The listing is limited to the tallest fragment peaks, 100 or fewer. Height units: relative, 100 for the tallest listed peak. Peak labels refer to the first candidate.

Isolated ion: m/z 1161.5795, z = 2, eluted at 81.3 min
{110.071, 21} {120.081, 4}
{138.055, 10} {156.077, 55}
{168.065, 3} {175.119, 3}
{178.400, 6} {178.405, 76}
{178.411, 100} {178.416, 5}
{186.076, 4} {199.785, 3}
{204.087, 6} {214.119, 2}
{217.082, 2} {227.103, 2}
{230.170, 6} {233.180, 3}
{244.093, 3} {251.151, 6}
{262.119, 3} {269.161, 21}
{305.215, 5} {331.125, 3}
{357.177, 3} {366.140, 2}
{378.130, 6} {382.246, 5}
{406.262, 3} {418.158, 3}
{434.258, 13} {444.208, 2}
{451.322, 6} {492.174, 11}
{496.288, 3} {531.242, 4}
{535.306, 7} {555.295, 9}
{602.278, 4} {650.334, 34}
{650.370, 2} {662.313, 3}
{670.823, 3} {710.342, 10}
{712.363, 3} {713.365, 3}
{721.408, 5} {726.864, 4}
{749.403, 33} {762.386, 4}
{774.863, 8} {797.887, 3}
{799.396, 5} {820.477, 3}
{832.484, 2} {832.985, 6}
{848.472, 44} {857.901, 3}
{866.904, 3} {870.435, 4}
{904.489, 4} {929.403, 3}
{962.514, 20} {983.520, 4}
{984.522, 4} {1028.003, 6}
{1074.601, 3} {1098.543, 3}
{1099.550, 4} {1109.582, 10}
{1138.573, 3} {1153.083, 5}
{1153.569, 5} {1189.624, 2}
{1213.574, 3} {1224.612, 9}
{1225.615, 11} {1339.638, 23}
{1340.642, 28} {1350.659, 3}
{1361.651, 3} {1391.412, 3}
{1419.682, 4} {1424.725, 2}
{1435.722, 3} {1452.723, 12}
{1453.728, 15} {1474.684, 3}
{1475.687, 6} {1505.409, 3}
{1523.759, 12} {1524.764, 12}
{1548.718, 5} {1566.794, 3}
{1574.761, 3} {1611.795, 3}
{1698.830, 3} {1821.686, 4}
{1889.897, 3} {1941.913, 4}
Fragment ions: 110.071 [imm. H], 120.081 [imm. F], 156.077 [y1], 214.119 [internal-VN], 217.082 [internal-TD], 244.093 [internal-EN], 251.151 [y2-H2O], 262.119 [internal-NF], 269.161 [y2], 305.215 [cleaved tag], 331.125 [internal-SEN], 357.177 [internal-ENL], 378.130 [internal-FDD], 382.246 [y3], 406.262 [a1], 418.158 [internal-SSEN], 434.258 [b1], 444.208 [internal-SENL], 492.174 [internal-NFDD], 496.288 [y4], 535.306 [b2], 650.334 [b3], 712.363 [y6], 721.408 [a4], 749.403 [b4], 799.396 [y7], 820.477 [a5], 848.472 [b5], 870.435 [y8], 962.514 [b6], 983.520 [y9], 984.522 [y9 13C], 1098.543 [y10], 1099.550 [y10 13C], 1109.582 [b7], 1213.574 [y11], 1224.612 [b8], 1225.615 [b8 13C], 1339.638 [b9], 1340.642 [b9 13C], 1424.725 [a10], 1452.723 [b10], 1453.728 [b10 13C], 1474.684 [y13], 1523.759 [b11], 1524.764 [b11 13C]
Best match: (+304.21)-ETDVVNFDDIASSENLLH
How sure: very strong
Close rivals: nothing close
Mods: a TMTpro tag on the N-terminus
Precursor mass error: +4.2 ppm
Share of listed intensity explained: 56%
Protein match: CD2-associated protein (CD2AP, Q9Y5K6)
Precursor neutral mass: 2321.144 Da
Specificity: one end was not made by the enzyme
Order not shown by the fragments: S13-E14

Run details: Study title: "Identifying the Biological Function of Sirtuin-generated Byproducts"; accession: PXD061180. Material from Homo sapiens was analysed. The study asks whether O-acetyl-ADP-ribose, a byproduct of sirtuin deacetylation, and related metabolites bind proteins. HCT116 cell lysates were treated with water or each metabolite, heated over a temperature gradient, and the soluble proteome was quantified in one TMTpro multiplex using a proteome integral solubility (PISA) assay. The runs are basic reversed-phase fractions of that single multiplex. Sample conditions: strain: HCT116; material: cell lysate; extract: soluble fraction after 48-58 °C heat gradient; multiplexed treatments: water control, O-acetyl-ADP-ribose, ADP-ribose, nicotinamide, NAD, AMP (1 mM each). The proteins had been digested by trypsin. Mass spectrometer: Orbitrap Fusion Lumos. Fragmentation method: HCD.